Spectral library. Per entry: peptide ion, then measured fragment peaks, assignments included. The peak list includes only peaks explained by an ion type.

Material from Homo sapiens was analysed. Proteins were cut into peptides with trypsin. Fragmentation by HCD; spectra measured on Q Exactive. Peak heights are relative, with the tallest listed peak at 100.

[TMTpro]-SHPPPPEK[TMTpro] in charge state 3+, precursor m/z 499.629
* 110.071   25% (immonium H)
* 167.118   14% (int. PP-CO)
* 195.113   13% (int. PP)
* 265.156   21% (b2++)
* 305.214   16% (cleaved tag)
* 313.682   6% (b3++)
* 339.211   26% (y3++)
* 364.251   9% (a1)
* 387.737   43% (y4++)
* 392.246   59% (b1)
* 436.264   11% (y5++)
* 451.320   26% (y1)
* 501.310   39% (a2)
* 511.295   19% (b2-H2O)
* 529.305   100% (b2)
* 580.362   15% (y2)
* 677.414   57% (y3)
* 774.467   41% (y4)
* 871.521   8% (y5)
Est. probability: 0.99